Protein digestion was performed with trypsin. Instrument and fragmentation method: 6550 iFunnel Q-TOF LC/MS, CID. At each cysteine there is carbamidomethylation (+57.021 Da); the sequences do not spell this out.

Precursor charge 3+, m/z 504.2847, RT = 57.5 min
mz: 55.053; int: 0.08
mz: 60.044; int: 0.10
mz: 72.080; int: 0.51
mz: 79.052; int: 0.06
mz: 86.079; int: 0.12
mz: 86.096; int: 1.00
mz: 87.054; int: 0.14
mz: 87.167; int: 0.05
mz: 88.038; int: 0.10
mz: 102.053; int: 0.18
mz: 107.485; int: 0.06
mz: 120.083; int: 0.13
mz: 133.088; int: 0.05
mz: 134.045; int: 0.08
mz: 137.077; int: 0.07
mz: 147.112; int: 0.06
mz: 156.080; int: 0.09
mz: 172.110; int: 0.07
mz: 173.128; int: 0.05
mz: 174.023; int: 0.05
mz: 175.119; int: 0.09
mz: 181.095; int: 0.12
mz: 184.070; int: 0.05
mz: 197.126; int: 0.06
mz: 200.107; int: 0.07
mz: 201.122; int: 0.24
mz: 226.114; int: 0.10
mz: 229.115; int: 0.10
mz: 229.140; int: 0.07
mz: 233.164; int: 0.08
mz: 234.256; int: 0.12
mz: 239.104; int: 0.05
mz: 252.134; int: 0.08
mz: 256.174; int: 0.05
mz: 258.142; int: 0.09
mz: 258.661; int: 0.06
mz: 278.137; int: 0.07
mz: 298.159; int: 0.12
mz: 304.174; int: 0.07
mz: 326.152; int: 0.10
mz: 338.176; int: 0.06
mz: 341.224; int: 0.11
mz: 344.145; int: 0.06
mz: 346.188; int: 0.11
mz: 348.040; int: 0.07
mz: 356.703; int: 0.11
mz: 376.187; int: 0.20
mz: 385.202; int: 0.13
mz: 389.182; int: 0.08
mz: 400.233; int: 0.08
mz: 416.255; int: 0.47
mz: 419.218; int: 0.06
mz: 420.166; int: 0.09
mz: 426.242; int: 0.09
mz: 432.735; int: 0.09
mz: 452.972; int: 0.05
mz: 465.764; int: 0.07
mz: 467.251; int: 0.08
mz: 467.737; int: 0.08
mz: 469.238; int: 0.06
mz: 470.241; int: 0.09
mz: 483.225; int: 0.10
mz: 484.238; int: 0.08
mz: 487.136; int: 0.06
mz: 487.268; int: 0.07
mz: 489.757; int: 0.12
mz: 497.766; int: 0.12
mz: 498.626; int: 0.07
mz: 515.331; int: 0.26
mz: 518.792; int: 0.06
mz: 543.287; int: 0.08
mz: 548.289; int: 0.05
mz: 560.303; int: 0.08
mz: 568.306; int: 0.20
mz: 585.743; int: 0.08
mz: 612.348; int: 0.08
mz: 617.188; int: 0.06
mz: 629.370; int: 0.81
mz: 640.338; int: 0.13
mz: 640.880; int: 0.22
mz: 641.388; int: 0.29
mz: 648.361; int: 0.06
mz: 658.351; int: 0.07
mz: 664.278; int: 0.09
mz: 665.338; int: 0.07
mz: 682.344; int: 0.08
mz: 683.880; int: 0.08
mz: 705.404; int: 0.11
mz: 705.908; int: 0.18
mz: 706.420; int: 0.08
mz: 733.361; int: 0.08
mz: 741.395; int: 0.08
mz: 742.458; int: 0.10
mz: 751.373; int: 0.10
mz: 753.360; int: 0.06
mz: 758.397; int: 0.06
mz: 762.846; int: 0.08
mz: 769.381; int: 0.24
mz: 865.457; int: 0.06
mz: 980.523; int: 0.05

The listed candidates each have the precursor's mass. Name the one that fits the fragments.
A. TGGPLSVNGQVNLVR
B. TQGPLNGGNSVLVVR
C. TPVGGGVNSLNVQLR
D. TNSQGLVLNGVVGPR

Option C. Totals of matched b and y ions: 3 for A, 2 for B, 10 for C and 2 for D.

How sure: 0.99
Annotated peaks:
| m/z | ion |
|---|---|
| 86.096 | L/I immonium |
| 629.370 | y(5) |
| 72.080 | V immonium |
| 416.255 | y(3) |
| 515.331 | y(4) |
| 769.381 | b(9) |
| 568.306 | b(7) |
| 87.054 | N immonium |
| 181.095 | b(2)-H2O |
| 705.404 | y(14) 2+ |
| 751.373 | b(9)-H2O |
| 742.458 | y(6) |
| 60.044 | S immonium |
| 175.119 | y(1) |
| 682.344 | b(8) |
| 612.348 | y(5)-NH3 |
| 665.338 | b(8)-NH3 |
| 469.238 | b(6) |
| 865.457 | b(10)-NH3 |
| 648.361 | y(13)-NH3 2+ |